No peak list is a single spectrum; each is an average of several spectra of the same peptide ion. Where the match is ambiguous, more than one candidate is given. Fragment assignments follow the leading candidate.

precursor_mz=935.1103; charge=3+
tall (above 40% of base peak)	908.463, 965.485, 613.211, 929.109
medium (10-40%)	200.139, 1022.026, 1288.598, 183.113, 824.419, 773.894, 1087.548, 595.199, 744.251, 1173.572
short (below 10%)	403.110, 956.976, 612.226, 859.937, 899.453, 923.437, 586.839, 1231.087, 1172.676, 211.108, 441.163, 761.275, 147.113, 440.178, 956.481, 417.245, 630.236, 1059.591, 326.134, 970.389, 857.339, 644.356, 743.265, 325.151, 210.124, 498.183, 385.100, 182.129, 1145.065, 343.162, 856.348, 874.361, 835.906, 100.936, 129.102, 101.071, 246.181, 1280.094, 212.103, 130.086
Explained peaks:
  147.113 y1 +K
  246.181 y2 +V
  417.245 y4 +GN
  1059.591 y11
  1172.676 y12 +L
  586.839 y12²⁺
  644.356 y13²⁺ +D
  773.894 y16²⁺ +GSD
  824.419 y17²⁺ +T
  859.937 y18²⁺ +A
  908.463 y19²⁺ +P
  965.485 y20²⁺ +N
  1022.026 y21²⁺ +I
  1087.548 y22²⁺ +M
  1145.065 y23²⁺ +D
  1173.572 y24²⁺ +G
  1231.087 y25²⁺ +D
  1288.598 y26²⁺ +D
  343.162 b3 +QVD
  630.236 b6 +DGD
  761.275 b7 +M
  874.361 b8 +I
  129.102 y1-H2O
  130.086 y1-NH3
  899.453 y19-H2O²⁺
  956.481 y20-H2O²⁺
  956.976 y20-NH3²⁺
  1280.094 y26-NH3²⁺
  210.124 b2-H2O
  211.108 b2-NH3
  325.151 b3-H2O
  326.134 b3-NH3
  440.178 b4-H2O
  441.163 b4-NH3
  498.183 b5-NH3
  612.226 b6-H2O
  613.211 b6-NH3
  743.265 b7-H2O
  744.251 b7-NH3
  856.348 b8-H2O
  857.339 b8-NH3
  970.389 b9-H2O
  101.071 a1
  200.139 a2
  929.109 precursor-H2O³⁺
  212.103 int. NP
  403.110 int. DDGD
Possible peptides:
#1 QVDDGDMINPATGSDDLGGTRASIGNVK [high, 99%]
Monoisotopic mass: 2802.3090 Da | Explained intensity: 92% | Bond coverage: 17 of 27 | Stretches of unproven order: Q1-V2, G13-D15, G18-I24, G25-N26

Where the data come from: Species: Escherichia coli. Fragmentation was carried out by HCD.